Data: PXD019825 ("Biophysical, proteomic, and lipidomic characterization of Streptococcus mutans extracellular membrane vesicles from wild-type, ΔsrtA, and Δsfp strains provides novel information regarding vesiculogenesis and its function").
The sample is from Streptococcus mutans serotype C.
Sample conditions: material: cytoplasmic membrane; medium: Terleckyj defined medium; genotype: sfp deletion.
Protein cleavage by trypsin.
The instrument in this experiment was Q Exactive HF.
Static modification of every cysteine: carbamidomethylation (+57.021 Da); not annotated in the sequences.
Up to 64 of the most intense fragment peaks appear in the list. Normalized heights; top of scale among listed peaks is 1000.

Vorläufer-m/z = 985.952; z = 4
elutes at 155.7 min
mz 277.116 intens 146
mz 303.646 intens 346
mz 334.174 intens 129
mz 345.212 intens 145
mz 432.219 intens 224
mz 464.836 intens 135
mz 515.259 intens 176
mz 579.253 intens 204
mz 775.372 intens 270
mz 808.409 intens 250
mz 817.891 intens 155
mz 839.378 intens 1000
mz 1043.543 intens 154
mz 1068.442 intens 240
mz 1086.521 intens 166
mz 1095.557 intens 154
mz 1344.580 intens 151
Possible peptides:
  TKEVNAESALKEVTDMFVTLFENM(ox)EDNPYM(ox)QER (confidence 30%)
  TKEVNAESALKEVTDM(ox)FVTLFENMEDNPYM(ox)QER (confidence 25%)
Same sequence; the site is what is uncertain.
Marked peaks (top candidate): 277.116 [int. FE]; 432.219 [y(3)]; 515.259 [y(4)-CH4SO]; 579.253 [y(4)]; 775.372 [y(6)-CH4SO]; 808.409 [b(15)++]; 839.378 [y(6)]; 1043.543 [b(10)]; 1068.442 [y(8)]; 1095.557 [b(20)-NH3++]